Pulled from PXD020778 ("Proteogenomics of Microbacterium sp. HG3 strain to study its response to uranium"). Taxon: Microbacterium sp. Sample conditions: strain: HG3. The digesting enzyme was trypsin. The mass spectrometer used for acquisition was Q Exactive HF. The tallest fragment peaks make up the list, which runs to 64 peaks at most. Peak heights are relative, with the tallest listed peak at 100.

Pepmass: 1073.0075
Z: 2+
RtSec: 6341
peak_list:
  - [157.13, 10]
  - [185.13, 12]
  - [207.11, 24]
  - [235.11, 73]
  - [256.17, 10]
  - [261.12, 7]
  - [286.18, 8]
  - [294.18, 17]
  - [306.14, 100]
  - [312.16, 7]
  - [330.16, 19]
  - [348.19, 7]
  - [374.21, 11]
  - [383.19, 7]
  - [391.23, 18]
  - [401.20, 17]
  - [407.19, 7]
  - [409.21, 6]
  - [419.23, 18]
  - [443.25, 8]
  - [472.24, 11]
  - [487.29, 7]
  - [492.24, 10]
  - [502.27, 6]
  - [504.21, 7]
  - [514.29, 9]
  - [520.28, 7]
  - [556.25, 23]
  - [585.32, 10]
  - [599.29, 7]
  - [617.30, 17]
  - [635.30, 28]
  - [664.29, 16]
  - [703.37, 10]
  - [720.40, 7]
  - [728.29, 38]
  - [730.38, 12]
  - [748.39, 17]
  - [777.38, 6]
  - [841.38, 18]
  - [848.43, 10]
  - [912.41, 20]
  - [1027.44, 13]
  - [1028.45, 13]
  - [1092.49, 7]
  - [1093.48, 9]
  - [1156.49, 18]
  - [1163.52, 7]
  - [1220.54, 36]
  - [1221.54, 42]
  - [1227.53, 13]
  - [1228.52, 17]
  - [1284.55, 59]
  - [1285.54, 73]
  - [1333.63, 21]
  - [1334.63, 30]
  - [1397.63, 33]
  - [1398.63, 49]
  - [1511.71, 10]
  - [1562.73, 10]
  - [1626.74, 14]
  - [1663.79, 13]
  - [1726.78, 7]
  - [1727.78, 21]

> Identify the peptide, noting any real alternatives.
YAALTDILGAEDALGDM(ox)DFK, 99%

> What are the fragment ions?
* 294.18 = y2
* 409.21 = y3
* 556.25 = y4
* 728.29 = y6
* 841.38 = y7
* 912.41 = y8
* 1027.44 = y9
* 1156.49 = y10
* 1227.53 = y11
* 1284.55 = y12
* 1397.63 = y13
* 1726.78 = y16
* 235.11 = b2
* 306.14 = b3
* 419.23 = b4
* 520.28 = b5
* 635.30 = b6
* 748.39 = b7
* 664.29 = y6-CH4SO
* 777.38 = y7-CH4SO
* 1092.49 = y10-CH4SO
* 1163.52 = y11-CH4SO
* 1220.54 = y12-CH4SO
* 1333.63 = y13-CH4SO
* 502.27 = b5-H2O
* 617.30 = b6-H2O
* 730.38 = b7-H2O
* 207.11 = a2
* 391.23 = a4
* 720.40 = a7
* 157.13 = int AL-CO
* 185.13 = int AL
* 256.17 = int AAL
* 286.18 = int ALT
* 312.16 = int LTD-H2O
* 330.16 = int LTD
* 401.20 = int ALTD
* 443.25 = int LTDI
* 1093.48 = y10-CH4SO 13C
* 1221.54 = y12-CH4SO 13C
* 1285.54 = y12 13C
* 1334.63 = y13-CH4SO 13C
* 1398.63 = y13 13C

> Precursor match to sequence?
Using the theoretical m/z of 1073.0065, one obtains an error of +1.0 ppm.

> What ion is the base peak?
Assignment for m/z 306.14: b3, i.e. the first 3 residues (YAA), charge 1+.

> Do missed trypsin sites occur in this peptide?
There are none.